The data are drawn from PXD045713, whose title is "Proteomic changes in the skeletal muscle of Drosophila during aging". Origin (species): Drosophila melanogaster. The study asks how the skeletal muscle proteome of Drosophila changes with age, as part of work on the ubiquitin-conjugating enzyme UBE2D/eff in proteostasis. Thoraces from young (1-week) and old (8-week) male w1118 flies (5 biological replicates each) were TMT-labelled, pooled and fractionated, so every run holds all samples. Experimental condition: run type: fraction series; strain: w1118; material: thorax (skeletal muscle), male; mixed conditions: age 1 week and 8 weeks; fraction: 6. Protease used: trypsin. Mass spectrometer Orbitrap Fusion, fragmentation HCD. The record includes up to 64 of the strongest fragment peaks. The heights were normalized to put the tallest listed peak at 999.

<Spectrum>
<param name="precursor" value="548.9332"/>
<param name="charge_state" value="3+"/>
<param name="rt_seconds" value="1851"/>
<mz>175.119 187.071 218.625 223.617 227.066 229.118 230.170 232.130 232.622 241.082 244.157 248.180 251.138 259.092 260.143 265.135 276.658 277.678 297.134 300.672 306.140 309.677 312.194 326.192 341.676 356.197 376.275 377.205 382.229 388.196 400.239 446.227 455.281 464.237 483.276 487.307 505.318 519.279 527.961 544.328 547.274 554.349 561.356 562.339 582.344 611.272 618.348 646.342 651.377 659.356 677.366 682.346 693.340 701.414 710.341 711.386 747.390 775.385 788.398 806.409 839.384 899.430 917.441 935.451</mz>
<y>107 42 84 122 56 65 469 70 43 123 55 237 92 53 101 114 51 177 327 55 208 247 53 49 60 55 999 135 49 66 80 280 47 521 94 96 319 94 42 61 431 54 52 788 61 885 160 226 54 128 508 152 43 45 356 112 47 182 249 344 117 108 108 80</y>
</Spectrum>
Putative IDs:
  [TMT6plex]-M[Oxidation]SM[Oxidation]VEEDGEK[TMT6plex], probability 99%
Formula: C61[13C]8H115N13[15N]2O26S2 | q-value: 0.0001 | Protein match: Glycogen phosphorylase (Glyp, Q9XTL9) | Residues: 429-438
Fragment assignments: 187.071 -> internal GE | 229.118 -> internal VE | 230.170 -> tag ion | 241.082 -> internal EE-18 | 244.157 -> y2-18^2+ | 259.092 -> internal EE | 376.275 -> y1 | 377.205 -> b1 | 400.239 -> b2-64 | 446.227 -> b2-18 | 464.237 -> b2 | 487.307 -> y2-18 | 505.318 -> y2 | 544.328 -> y3-18 | 547.274 -> b3-64 | 562.339 -> y3 | 611.272 -> b3 | 646.342 -> b4-64 | 659.356 -> y4-18 | 677.366 -> y4 | 682.346 -> a4 | 710.341 -> b4 | 775.385 -> b5-64 | 788.398 -> y5-18 | 806.409 -> y5 | 839.384 -> b5 | 917.441 -> y6-18 | 935.451 -> y6